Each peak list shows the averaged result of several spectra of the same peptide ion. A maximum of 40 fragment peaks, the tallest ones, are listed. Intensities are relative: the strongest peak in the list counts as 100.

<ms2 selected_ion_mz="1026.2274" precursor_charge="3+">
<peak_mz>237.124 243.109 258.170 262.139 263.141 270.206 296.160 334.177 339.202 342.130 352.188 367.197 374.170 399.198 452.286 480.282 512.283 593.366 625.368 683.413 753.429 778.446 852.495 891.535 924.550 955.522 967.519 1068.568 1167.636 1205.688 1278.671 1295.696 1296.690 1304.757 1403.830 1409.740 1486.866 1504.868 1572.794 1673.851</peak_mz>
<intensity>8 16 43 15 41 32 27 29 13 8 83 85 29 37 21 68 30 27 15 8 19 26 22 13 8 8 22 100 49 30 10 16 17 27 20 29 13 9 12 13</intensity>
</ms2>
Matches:
1) Q[Gln->pyro-Glu]ALAILQGLKADVVTYNQVTDVQILHDK 99%
PTMs: cyclisation to pyroglutamate on Q1; Chemical formula: C138H226N36O43; Source protein: Thiosulfate-binding protein (cysP, P16700); Position in protein: 72-99; Organism: Escherichia coli; Order taken from the database: Q1-L3, Q7-G8, K10-D12, D27-K28
Fragment ions:
262.14 → y2
399.20 → y3
512.28 → y4
625.37 → y5
753.43 → y6
852.50 → y7
967.52 → y8
1068.57 → y9
1167.64 → y10
1295.70 → y11
1409.74 → y12
1572.79 → y13
1673.85 → y14
296.16 → b3
367.20 → b4
480.28 → b5
593.37 → b6
778.45 → b8
891.54 → b9
1205.69 → b12
1304.76 → b13
1403.83 → b14
1504.87 → b15
955.52 → b18²⁺
1278.67 → y11-NH3
1486.87 → b15-H2O
339.20 → a4
452.29 → a5
243.11 → internal NQ
1296.69 → y11 iso1

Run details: Species: Escherichia coli. Precursor fragmentation: HCD.